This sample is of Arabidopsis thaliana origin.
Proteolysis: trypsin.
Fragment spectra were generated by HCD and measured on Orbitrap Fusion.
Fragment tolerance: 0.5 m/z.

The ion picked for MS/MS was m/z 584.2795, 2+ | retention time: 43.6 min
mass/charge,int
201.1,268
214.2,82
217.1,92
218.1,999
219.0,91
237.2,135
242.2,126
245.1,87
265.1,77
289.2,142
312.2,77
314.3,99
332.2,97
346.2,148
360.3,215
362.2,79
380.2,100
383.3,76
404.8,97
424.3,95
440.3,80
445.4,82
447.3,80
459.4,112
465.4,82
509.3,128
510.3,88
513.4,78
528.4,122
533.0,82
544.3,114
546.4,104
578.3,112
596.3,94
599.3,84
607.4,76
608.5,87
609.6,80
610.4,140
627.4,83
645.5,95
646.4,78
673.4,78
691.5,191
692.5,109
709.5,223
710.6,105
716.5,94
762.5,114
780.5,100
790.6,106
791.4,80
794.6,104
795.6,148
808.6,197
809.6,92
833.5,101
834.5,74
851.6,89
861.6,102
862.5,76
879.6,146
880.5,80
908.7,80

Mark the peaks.
218.1 y2 +AQ
289.2 y3 +A
360.3 y4 +A
459.4 y5 +V
265.1 b2 +YT
380.2 b3 +D
509.3 b4 +E
596.3 b5 +S
709.5 b6 +L
808.6 b7 +V
879.6 b8 +A
362.2 b3-H2O
578.3 b5-H2O
691.5 b6-H2O
790.6 b7-H2O
237.2 a2
692.5 b6-H2O isotope
710.6 b6 isotope
809.6 b7 isotope
880.5 b8 isotope

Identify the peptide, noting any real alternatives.
YTDESLVAAAQ, 99%

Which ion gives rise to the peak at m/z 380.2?
That's b3 at m/z 380.2, in other words the first 3 residues (YTD), charge 1+.

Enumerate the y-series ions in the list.
y2, y3, y4 and y5.

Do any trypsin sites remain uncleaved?
Missed sites: 0.

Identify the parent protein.
Chaperone protein ClpC1, chloroplastic (CLPC1, Q9FI56), residues 460 to 470.